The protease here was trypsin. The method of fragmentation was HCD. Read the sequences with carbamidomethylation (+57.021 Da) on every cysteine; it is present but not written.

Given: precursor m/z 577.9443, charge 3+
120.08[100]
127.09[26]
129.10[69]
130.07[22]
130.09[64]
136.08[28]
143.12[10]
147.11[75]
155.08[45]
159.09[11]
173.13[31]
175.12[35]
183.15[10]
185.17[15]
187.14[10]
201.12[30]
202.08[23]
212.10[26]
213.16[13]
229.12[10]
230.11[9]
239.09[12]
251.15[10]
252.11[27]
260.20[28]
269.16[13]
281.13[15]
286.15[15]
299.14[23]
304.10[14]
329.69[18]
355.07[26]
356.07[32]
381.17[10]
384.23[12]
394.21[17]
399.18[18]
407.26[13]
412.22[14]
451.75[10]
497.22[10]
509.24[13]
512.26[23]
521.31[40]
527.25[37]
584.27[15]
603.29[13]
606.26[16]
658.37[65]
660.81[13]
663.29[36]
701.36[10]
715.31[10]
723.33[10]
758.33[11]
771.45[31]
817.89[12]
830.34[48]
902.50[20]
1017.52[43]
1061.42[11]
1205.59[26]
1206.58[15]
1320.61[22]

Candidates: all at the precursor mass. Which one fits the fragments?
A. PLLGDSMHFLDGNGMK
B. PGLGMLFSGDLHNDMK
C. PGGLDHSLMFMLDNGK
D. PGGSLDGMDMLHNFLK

Option D, PGGSLDGMDMLHNFLK.

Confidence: high, 99%
Fragment matches:
- 147.11: y1 +K
- 260.20: y2 +L
- 407.26: y3 +F
- 521.31: y4 +N
- 658.37: y5 +H
- 329.69: y5(2+)
- 771.45: y6 +L
- 902.50: y7 +M
- 451.75: y7(2+)
- 1017.52: y8 +D
- 1205.59: y10 +GM
- 603.29: y10(2+)
- 1320.61: y11 +D
- 660.81: y11(2+)
- 817.89: y15(2+)
- 155.08: b2 +PG
- 212.10: b3 +G
- 299.14: b4 +S
- 412.22: b5 +L
- 527.25: b6 +D
- 584.27: b7 +G
- 715.31: b8 +M
- 830.34: b9 +D
- 606.26: b12(2+) +MLH
- 663.29: b13(2+) +N
- 129.10: y1-H2O
- 130.09: y1-NH3
- 281.13: b4-H2O
- 394.21: b5-H2O
- 509.24: b6-H2O
- 127.09: a2
- 384.23: a5
- 173.13: SL-CO internal
- 201.12: SL internal
- 202.08: GGS internal
- 229.12: LD internal
- 251.15: LH internal
- 252.11: HN internal
- 304.10: DGM internal
- 399.18: HNF internal
- 497.22: DMLH internal
- 512.26: LHNF internal
- 120.08: immonium F